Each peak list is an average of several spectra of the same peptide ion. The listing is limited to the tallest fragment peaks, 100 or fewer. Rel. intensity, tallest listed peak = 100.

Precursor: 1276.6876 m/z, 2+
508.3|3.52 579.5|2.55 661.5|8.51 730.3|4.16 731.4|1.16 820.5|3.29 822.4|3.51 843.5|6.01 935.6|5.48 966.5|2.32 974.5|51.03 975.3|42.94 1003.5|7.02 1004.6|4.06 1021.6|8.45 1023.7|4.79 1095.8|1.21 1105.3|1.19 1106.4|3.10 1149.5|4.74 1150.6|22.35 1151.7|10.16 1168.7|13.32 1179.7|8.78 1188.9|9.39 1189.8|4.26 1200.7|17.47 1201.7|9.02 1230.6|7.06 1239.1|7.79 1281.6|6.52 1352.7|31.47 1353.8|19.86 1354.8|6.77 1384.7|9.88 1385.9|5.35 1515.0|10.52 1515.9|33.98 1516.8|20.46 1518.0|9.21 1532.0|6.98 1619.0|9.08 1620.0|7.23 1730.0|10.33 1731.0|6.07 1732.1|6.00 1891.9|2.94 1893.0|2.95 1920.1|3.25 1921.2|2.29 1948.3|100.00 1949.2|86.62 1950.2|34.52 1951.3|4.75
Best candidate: (itraq8)-QVQ(deam)C(cam)ISFIAYK(itraq8)PPSFTG
Certainty: about even
Other possibilities: (itraq8)-Q(deam)VQC(cam)ISFIAYK(itraq8)PPSFTG, about even
Protein: Ribulose bisphosphate carboxylase small subunit 1A, chloroplastic (RBCS-1A, P10795)
Annotated peaks, assuming the first: 508.3 -> y5, 1200.7 -> y8 +YK(itraq8)P, 1384.7 -> y10 +IA, 1532.0 -> y11 +F, 1619.0 -> y12 +S, 661.5 -> b3 +(itraq8)-QVQ(deam), 1021.6 -> b6 +C(cam)IS, 1168.7 -> b7 +F, 1281.6 -> b8 +I, 1352.7 -> b9 +A, 1515.9 -> b10 +Y, 1948.3 -> b11 +K(itraq8), 974.5 -> b11++, 1188.9 -> b15++, 1003.5 -> b6-H2O, 1150.6 -> b7-H2O, 1179.7 -> b15-H2O++, 1920.1 -> a11, 1201.7 -> y8 iso1, 1353.8 -> b9 iso1, 1385.9 -> y10 iso1, 1516.8 -> b10 iso1, 1620.0 -> y12 iso1, 1949.2 -> b11 iso1

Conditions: This sample is of Arabidopsis thaliana origin. Precursor fragmentation: CID. MS2 resolution: low (0.5 m/z tolerance).